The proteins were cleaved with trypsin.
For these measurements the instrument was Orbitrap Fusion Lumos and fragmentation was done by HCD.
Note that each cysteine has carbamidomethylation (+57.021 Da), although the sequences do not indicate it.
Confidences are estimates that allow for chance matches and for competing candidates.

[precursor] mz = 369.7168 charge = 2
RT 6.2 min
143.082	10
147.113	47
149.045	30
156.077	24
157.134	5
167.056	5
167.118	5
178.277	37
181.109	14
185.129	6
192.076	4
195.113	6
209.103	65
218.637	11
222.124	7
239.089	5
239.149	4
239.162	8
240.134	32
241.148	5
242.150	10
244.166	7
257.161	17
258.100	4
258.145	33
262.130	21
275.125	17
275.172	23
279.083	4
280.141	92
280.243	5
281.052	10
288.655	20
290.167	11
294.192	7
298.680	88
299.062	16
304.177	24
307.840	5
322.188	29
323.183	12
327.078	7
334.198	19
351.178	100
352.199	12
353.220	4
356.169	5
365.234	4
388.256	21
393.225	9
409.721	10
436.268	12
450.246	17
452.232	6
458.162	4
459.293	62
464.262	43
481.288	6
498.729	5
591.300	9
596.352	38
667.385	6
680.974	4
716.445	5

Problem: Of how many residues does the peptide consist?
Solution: 7 amino acid residues.

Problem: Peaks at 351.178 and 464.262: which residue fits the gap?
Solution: The match is leucine or isoleucine (L/I): gap 113.084, residue mass 113.084.

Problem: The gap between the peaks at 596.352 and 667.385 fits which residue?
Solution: The residue mass of alanine (A) is 71.037, which matches the gap of 71.033.

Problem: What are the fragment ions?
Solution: y1 +K (147.113), y2 +Q (275.172), y3 +I (388.256), y4 +A (459.293), y5 +H (596.352), y5²⁺ (298.680), y6 +A (667.385), y6²⁺ (334.198), b2 +AA (143.082), b3 +H (280.141), b4 +A (351.178), b5 +I (464.262), y2-H2O (257.161), y2-NH3 (258.145), y5-NH3²⁺ (290.167), b3-H2O (262.130), a4 (323.183), a5 (436.268), internal AI-CO (157.134), internal AH-CO (181.109), internal AI (185.129), internal AH (209.103), internal IQ (242.150), internal HAI (322.188), internal AHAI (393.225), internal HAIQ (450.246)

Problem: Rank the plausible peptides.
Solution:
  AAHAIQK (very high, 99%)

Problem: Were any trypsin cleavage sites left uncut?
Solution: No missed sites.